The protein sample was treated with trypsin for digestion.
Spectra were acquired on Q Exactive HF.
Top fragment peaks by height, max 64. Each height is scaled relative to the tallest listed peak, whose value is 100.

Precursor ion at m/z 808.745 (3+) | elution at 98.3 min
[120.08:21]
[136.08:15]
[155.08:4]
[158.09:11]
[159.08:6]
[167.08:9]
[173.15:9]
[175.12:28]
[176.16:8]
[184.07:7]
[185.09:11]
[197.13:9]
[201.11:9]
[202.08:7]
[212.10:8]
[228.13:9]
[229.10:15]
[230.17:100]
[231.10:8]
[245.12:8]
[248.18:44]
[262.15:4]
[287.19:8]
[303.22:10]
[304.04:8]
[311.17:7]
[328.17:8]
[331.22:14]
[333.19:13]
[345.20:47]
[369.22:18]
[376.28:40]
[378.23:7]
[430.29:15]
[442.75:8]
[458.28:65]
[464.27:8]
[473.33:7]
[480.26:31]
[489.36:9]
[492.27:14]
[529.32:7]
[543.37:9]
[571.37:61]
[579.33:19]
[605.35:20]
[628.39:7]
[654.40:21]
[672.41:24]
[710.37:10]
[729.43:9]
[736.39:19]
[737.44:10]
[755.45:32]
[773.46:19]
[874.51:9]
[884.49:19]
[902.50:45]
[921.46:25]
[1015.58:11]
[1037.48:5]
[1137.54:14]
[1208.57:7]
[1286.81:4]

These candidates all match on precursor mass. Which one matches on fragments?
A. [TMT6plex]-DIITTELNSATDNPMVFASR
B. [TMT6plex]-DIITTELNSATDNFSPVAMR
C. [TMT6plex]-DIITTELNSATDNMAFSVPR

Candidate A: [TMT6plex]-DIITTELNSATDNPMVFASR. Number of matched b and y ions: 16 for A, 11 for B and 12 for C.

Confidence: almost certain
Annotation: immonium F at 120.08 | y_1-NH3+ at 158.09 | internal-SA at 159.08 | y_1+ at 175.12 | internal-NS-H2O at 184.07 | internal-PM-CO at 201.11 | internal-NS at 202.08 | internal-NP at 212.10 | internal-LN at 228.13 | internal-PM at 229.10 | intact tag at 230.17 | internal-TE at 231.10 | y_2-NH3+ at 245.12 | y_2+ at 262.15 | internal-PMV at 328.17 | y_3+ at 333.19 | b_1+ at 345.20 | a_2+ at 430.29 | b_2+ at 458.28 | y_4+ at 480.26 | a_3+ at 543.37 | b_3+ at 571.37 | y_5+ at 579.33 | b_4-H2O+ at 654.40 | b_4+ at 672.41 | y_6+ at 710.37 | b_5-H2O+ at 755.45 | b_5+ at 773.46 | a_6+ at 874.51 | b_6-H2O+ at 884.49 | b_6+ at 902.50 | y_8+ at 921.46 | b_7+ at 1015.58 | y_10+ at 1137.54 | y_11+ at 1208.57